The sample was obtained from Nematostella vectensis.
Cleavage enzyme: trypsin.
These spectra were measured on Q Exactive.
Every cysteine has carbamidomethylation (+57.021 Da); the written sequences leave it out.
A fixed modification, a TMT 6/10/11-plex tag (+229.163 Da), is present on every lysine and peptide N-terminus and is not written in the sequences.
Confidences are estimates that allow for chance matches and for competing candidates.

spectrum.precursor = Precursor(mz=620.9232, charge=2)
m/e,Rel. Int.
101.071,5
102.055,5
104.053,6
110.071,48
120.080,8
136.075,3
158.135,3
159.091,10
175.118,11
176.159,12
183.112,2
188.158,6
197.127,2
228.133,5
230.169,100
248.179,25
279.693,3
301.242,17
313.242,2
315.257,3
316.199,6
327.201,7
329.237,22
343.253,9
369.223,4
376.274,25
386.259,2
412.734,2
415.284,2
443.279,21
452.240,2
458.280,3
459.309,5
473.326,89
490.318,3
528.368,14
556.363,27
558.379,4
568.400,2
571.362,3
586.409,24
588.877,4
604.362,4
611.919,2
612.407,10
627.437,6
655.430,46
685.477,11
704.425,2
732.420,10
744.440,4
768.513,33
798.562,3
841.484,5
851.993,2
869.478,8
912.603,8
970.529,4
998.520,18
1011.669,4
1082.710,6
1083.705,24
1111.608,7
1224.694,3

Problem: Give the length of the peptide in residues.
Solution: Residue count: 7.

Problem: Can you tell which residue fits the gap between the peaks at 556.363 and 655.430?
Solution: The residue matching the gap of 99.067 is valine (V), residue mass 99.068.

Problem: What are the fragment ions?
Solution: 228.133 = internal-NL, 230.169 = intact tag, 301.242 = a1, 327.201 = internal-NLV, 329.237 = b1, 376.274 = y1, 415.284 = a2, 443.279 = b2, 473.326 = y2, 528.368 = a3, 556.363 = b3, 568.400 = y3-H2O, 586.409 = y3, 611.919 = precursor-H2O++, 612.407 = precursor-NH3++, 627.437 = a4, 655.430 = b4, 685.477 = y4, 768.513 = b5, 798.562 = y5, 912.603 = y6

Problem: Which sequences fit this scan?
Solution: {"VNLVLPK": "firm, 99%"}

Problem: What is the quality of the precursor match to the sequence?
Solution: From the calculated m/z, 620.9233, an error of -0.2 ppm follows.